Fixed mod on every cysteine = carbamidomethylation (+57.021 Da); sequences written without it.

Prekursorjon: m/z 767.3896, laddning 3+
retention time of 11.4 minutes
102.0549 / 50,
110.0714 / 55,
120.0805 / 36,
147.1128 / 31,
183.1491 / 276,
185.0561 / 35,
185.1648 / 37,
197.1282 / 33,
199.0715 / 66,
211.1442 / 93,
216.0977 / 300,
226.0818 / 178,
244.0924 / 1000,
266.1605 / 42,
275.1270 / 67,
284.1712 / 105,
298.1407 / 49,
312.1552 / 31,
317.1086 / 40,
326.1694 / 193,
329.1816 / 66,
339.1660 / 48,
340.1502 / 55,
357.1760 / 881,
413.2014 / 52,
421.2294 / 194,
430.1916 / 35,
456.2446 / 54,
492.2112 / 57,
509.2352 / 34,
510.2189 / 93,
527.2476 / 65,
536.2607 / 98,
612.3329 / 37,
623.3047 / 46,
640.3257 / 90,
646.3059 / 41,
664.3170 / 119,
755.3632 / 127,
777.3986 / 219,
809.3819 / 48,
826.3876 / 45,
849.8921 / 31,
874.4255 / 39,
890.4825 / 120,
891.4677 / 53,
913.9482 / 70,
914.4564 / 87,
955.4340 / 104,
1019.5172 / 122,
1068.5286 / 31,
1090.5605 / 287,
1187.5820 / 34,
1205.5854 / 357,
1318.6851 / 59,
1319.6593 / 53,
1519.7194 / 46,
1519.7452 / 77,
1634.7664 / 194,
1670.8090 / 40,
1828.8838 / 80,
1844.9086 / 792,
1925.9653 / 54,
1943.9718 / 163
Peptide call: NEIVPIDSNLDAEILQDHHK (prob. 0.99)
Elemental formula: C99H158N28O35
Calculated mass: 2299.1444 Da
Precursor error: +1.1 ppm
Matched intensity: 86%
Bonds covered: 16 of 19
Residues whose order the peaks leave open: N1-E2, S8-L10
Ions assigned:
| m/z | ion |
|---|---|
| 102.0549 | E immonium |
| 110.0714 | H immonium |
| 147.1128 | y(1) |
| 183.1491 | int. PI-CO |
| 197.1282 | int. VP |
| 211.1442 | int. PI |
| 216.0977 | a(2) |
| 226.0818 | b(2)-H2O |
| 244.0924 | b(2) |
| 266.1605 | y(2)-H2O |
| 275.1270 | int. HH |
| 284.1712 | y(2) |
| 317.1086 | int. DSN |
| 326.1694 | int. PID |
| 329.1816 | a(3) |
| 339.1660 | b(3)-H2O |
| 340.1502 | b(3)-NH3 |
| 357.1760 | b(3) |
| 413.2014 | int. PIDS |
| 421.2294 | y(3) |
| 430.1916 | int. IDSN |
| 456.2446 | b(4) |
| 527.2476 | int. PIDSN |
| 536.2607 | y(4) |
| 640.3257 | int. PIDSNL |
| 646.3059 | y(5)-H2O |
| 664.3170 | y(5) |
| 777.3986 | y(6) |
| 809.3819 | y(14)-NH3^2+ |
| 874.4255 | y(15)^2+ |
| 890.4825 | y(7) |
| 913.9482 | y(16)-H2O^2+ |
| 914.4564 | y(16)-H2O^2+ isotope |
| 1019.5172 | y(8) |
| 1068.5286 | b(19)-H2O^2+ |
| 1090.5605 | y(9) |
| 1187.5820 | y(10)-H2O |
| 1205.5854 | y(10) |
| 1519.7452 | y(13) |
| 1634.7664 | y(14) |
| 1844.9086 | y(16) |
| 1925.9653 | y(17)-H2O |
| 1943.9718 | y(17) |

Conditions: The enzyme used for digestion was trypsin. Which instrument? Orbitrap Fusion Lumos.